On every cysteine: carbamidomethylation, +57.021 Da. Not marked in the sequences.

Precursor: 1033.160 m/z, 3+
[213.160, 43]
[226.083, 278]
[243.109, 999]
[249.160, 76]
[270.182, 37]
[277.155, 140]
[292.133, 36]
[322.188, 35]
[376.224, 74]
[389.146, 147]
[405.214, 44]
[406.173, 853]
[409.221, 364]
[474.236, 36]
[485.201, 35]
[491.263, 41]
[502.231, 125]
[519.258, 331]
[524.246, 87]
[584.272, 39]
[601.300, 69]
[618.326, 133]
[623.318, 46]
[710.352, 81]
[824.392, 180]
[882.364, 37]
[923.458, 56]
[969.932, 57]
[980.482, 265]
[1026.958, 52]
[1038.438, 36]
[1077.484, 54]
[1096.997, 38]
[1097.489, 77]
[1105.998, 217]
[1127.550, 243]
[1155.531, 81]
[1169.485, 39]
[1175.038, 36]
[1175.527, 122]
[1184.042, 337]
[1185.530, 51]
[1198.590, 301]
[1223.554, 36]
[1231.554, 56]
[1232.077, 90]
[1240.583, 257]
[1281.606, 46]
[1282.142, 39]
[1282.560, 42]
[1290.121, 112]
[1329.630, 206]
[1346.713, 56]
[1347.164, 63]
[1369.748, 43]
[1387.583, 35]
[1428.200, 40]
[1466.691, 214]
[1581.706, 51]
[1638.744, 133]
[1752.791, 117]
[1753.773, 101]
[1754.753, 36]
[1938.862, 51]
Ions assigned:
ion	m/z
internal-LV	213.160
b2-NH3	226.083
b2	243.109
internal-YL-CO	249.160
internal-VLG	270.182
internal-YL	277.155
internal-QY	292.133
y2	322.188
internal-YLV	376.224
b3-NH3	389.146
internal-QYL	405.214
b3	406.173
y3	409.221
a4	491.263
b4-NH3	502.231
b4	519.258
y4	524.246
b5-NH3	601.300
b5	618.326
y5	623.318
y6	710.352
y7	824.392
y8	923.458
y17(2+)	969.932
y9	980.482
y18(2+)	1026.958
y19(2+)	1077.484
y20-H2O(2+)	1096.997
y20-NH3(2+)	1097.489
y20(2+)	1105.998
y10	1127.550
y21(2+)	1155.531
y22-H2O(2+)	1175.038
y22-NH3(2+)	1175.527
y22(2+)	1184.042
y11	1198.590
y23-NH3(2+)	1232.077
y23(2+)	1240.583
y24-NH3(2+)	1281.606
y24(2+)	1290.121
y12	1329.630
y26(2+)	1428.200
y13	1466.691
y14	1581.706
y15	1638.744
y16	1752.791
y17	1938.862
Plausible peptides: {"NQYLVLGVGTNWNGDHMAFGVNSVDSFR": "99%"}
Mods: none; Chemical formula: C137H201N39O42S; Monoisotopic mass: 3096.4512 Da; Explained intensity: 91%; Backbone bonds with an ion: 25 of 27; Residues the ladder does not order: N1-Q2, F27-R28

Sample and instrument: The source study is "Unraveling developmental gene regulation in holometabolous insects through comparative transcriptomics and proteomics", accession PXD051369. Sample origin: Bombyx mori. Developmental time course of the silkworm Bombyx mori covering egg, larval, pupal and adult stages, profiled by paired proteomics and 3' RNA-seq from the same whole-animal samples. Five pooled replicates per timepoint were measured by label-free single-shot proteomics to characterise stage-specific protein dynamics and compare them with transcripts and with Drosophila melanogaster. Sample details: material: whole animal; time: pupa, day 3 post-pupation; stage: pupa. Protease for the digest: trypsin. Acquisition details: instrument Orbitrap Exploris 480, fragmentation HCD.